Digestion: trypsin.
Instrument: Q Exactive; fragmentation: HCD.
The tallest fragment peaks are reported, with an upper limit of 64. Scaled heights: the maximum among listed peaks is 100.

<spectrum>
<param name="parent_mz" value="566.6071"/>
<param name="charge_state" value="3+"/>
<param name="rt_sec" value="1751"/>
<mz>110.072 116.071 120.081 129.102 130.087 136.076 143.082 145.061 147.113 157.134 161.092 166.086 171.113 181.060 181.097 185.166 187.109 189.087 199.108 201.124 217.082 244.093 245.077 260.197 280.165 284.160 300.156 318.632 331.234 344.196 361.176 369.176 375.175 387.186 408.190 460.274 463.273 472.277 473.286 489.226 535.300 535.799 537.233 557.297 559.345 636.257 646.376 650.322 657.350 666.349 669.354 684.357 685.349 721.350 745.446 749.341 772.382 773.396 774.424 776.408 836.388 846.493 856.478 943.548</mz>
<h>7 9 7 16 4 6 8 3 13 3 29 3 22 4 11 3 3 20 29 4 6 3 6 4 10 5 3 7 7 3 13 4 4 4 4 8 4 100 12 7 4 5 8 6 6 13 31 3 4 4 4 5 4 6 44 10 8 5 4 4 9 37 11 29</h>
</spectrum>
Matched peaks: y1+ at 147.113, y3+ at 408.190, y4+ at 537.233, y5+ at 650.322, y6+ at 721.350, y6++ at 361.176, y7+ at 836.388, b5+ at 636.257, b5++ at 318.632, b6+ at 749.341, b6++ at 375.175, b8++ at 489.226, y1-H2O+ at 129.102, y1-NH3+ at 130.087, y3-CH4SO+ at 344.196, y7-CH4SO+ at 772.382, imm H at 110.072
Putative peptide: M(ox)VHHDIIDAIENM(ox)K (prob. 99%)
Molecular formula: C71H116N20O24S2 | Matched intensity: 20% | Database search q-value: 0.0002